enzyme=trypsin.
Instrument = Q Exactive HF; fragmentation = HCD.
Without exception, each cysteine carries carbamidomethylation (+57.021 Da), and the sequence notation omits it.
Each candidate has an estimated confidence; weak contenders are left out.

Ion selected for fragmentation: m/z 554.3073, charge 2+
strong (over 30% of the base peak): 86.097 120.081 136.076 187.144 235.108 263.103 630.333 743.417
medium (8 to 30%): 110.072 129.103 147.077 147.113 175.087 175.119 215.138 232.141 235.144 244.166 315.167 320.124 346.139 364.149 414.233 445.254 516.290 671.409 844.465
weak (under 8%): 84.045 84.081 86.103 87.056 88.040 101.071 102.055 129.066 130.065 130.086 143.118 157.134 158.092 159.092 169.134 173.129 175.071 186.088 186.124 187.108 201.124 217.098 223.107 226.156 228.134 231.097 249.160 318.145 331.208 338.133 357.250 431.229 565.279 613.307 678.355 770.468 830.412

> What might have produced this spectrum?
SSYVSVQIPK (confidence 99%)

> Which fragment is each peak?
- 84.045: immonium Q-NH3
- 84.081: immonium K-NH3
- 86.097: immonium L/I
- 101.071: immonium Q
- 129.103: y1-H2O
- 130.086: y1-NH3
- 136.076: immonium Y
- 147.077: a2
- 147.113: y1
- 175.071: b2
- 226.156: y2-H2O
- 244.166: y2
- 315.167: int SVQ
- 320.124: b3-H2O
- 338.133: b3
- 357.250: y3
- 414.233: int VSVQ
- 671.409: y6

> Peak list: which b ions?
b2 and b3.

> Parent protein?
Serpin domain-containing protein (srp-2, O17365, Caenorhabditis elegans), residues 251 to 260.

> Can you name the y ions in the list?
y1, y2, y3 and y6.